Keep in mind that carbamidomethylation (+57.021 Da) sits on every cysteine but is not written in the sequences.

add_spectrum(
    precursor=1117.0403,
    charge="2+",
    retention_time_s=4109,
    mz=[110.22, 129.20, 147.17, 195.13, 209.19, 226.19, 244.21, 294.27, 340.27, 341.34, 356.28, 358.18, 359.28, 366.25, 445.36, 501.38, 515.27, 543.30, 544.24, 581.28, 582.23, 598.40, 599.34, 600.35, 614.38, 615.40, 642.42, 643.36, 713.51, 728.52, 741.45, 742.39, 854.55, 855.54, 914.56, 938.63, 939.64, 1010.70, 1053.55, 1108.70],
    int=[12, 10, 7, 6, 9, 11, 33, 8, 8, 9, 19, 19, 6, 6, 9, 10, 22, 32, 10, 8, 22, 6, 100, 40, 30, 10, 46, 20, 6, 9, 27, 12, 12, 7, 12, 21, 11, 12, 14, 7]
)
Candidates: {"GQYGHVVIDM[Dioxidation]YPLEPGSNPK": "90%"}
Mods: dioxidation on M10 | Calculated mass: 2232.0521 Da | Error: +6.2 ppm | Explained intensity: 81% | Backbone bonds with an ion: 12 of 19 | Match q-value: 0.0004
Peak identities:
  147.17 y1 +K
  244.21 y2 +P
  358.18 y3 +N
  445.36 y4 +S
  599.34 y6 +PG
  728.52 y7 +E
  938.63 y9 +PL
  914.56 y16++
  543.30 b5
  642.42 b6 +V
  741.45 b7 +V
  854.55 b8 +I
  129.20 y1-H2O
  226.19 y2-H2O
  340.27 y3-H2O
  341.34 y3-NH3
  581.28 y6-H2O
  515.27 a5
  614.38 a6
  713.51 a7
  110.22 H immonium
  359.28 y3 isotope
  544.24 b5 isotope
  600.35 y6 isotope
  643.36 b6 isotope
  742.39 b7 isotope
  855.54 b8 isotope
  939.64 y9 isotope

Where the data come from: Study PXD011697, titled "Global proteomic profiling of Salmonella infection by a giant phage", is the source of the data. Derived from Salmonella phage SPN3US. Conditions of this sample: material: cells; medium: M9CA medium with glucose. Protease for the digest: trypsin. Instrument | Orbitrap Fusion Lumos. Fragment m/z values are accurate only to about 0.5.